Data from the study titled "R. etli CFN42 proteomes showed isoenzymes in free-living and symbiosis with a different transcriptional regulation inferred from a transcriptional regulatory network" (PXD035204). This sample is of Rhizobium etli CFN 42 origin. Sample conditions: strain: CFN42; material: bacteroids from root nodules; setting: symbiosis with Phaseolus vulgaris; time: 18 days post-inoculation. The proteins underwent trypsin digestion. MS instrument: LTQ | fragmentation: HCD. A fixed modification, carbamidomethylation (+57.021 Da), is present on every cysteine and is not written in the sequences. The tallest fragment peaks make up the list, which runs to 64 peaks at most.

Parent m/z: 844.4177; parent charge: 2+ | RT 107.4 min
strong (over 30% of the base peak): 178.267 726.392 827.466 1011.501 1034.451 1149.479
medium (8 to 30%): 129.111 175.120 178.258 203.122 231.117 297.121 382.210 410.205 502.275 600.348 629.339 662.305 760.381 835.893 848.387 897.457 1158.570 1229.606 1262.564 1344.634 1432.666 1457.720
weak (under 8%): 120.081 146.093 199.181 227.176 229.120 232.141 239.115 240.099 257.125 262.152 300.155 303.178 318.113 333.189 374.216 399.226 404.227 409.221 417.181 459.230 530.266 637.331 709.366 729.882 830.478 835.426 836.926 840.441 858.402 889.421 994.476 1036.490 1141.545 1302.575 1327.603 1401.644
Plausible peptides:
1. MVIDAFNGNPPQAASR (prob. 0.99)
Mods: none
Elemental formula: C72H114N22O23S
Calculated mass: 1686.8148 Da
Error: +3.6 ppm
Intensity explained: 45%
Bond coverage: 13 of 15
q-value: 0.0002
Stretches of unproven order: M1-V2, P11-Q12
Matched peaks:
120.081 → imm F
175.120 → y1
203.122 → a2
229.120 → internal ID
231.117 → b2
262.152 → y2
300.155 → internal IDA
333.189 → y3
399.226 → internal VIDA
404.227 → y4
459.230 → b4
530.266 → b5
629.339 → y6
709.366 → y7-NH3
726.392 → y7
840.441 → y8
897.457 → y9
994.476 → y10-NH3
1011.501 → y10
1141.545 → y11-NH3
1158.570 → y11
1229.606 → y12
1327.603 → y13-NH3
1344.634 → y13
1457.720 → y14
Further peaks fit a co-eluting peptide: QQGLIDGEWCGAAAGR (2+), giving y2 232.141, b2 257.125, y3 303.178, y4 374.216, y6 502.275, y7 662.305, y8 848.387, y10 1034.451, y11 1149.479, y12 1262.564, y14 1432.666